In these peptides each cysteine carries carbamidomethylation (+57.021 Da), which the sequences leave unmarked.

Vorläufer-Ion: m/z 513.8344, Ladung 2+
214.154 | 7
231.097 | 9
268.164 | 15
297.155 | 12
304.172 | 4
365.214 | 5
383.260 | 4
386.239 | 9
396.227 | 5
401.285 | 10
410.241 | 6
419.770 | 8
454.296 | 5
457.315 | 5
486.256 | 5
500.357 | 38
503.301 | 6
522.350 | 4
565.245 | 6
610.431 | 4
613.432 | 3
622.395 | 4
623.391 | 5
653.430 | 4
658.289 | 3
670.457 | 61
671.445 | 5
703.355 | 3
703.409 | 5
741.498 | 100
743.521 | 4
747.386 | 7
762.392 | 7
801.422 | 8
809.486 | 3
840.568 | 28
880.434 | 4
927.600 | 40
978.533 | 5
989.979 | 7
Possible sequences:
* VSVAGLVLIR | 0.99
Error: -5.3 ppm
Explained intensity: 65%
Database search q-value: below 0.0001
Source protein: Error-prone DNA polymerase (dnaE2, B8H427)
Protein's organism: Caulobacter vibrioides
Observed mass: 1025.654 Da
Identified fragments:
214.154 | 7 = n/a
231.097 | 9 = n/a
268.164 | 15 = b3-H2O
297.155 | 12 = n/a
304.172 | 4 = n/a
365.214 | 5 = n/a
383.260 | 4 = n/a
386.239 | 9 = n/a
396.227 | 5 = b5-H2O
401.285 | 10 = y3
410.241 | 6 = n/a
419.770 | 8 = n/a
454.296 | 5 = n/a
457.315 | 5 = n/a
486.256 | 5 = n/a
500.357 | 38 = y4
503.301 | 6 = n/a
522.350 | 4 = n/a
565.245 | 6 = n/a
610.431 | 4 = n/a
613.432 | 3 = y5
622.395 | 4 = n/a
623.391 | 5 = n/a
653.430 | 4 = y6-NH3
658.289 | 3 = n/a
670.457 | 61 = y6
671.445 | 5 = n/a
703.355 | 3 = n/a
703.409 | 5 = n/a
741.498 | 100 = y7
743.521 | 4 = n/a
747.386 | 7 = n/a
762.392 | 7 = n/a
801.422 | 8 = n/a
809.486 | 3 = n/a
840.568 | 28 = y8
880.434 | 4 = n/a
927.600 | 40 = y9
978.533 | 5 = n/a
989.979 | 7 = n/a

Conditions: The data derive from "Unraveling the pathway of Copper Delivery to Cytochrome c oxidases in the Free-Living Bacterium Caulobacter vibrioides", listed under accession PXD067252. The sample under study is from Caulobacter vibrioides NA1000. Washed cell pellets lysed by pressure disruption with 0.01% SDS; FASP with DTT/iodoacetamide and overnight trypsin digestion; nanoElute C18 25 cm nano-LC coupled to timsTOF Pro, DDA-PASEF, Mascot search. Protein cleavage by trypsin. The spectra were recorded on timsTOF Pro.